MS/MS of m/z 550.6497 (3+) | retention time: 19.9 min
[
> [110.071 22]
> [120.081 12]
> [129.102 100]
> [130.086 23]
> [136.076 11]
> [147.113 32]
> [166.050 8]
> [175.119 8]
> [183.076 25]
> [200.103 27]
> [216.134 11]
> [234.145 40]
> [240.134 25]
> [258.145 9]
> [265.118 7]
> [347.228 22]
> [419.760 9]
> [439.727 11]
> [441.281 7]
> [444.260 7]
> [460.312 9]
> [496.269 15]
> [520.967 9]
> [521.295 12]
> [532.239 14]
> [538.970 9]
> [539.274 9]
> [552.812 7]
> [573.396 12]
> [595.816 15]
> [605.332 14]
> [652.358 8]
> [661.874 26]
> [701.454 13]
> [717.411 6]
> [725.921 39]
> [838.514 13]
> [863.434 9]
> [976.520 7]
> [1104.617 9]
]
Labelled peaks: immonium H (110.071), y(1)-H2O (129.102), y(1)-NH3 (130.086), y(1) (147.113), b(2)-NH3 (183.076), b(2) (200.103), y(2)-H2O (216.134), y(2) (234.145), y(3) (347.228), y(7)²⁺ (419.760), b(4) (441.281), y(4) (460.312), b(9)²⁺ (539.274), y(5) (573.396), b(10)²⁺ (595.816), y(10)²⁺ (605.332), b(11)²⁺ (652.358), y(11)²⁺ (661.874), y(6) (701.454), y(12)-NH3²⁺ (717.411), y(12)²⁺ (725.921), y(7) (838.514)
Candidate: AQKLNEQHQLILSK
Assignment confidence: 0.99
Modifications: none
Molecular formula: C72H124N22O22
Theoretical neutral mass: 1648.9261 Da
Matched intensity: 72%
Backbone bonds with an ion: 10 of 13

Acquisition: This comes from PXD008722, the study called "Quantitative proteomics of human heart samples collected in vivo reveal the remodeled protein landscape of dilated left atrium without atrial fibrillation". Sampled organism(s): Homo sapiens. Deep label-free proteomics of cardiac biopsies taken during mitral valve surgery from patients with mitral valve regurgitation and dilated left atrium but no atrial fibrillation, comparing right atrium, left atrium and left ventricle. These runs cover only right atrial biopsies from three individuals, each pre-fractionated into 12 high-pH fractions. Recorded for this sample: material: right atrium biopsy; clinical group: mitral valve regurgitation; fraction: 2. Digestion protease: trypsin. MS2 spectra: HCD, acquired on Q Exactive.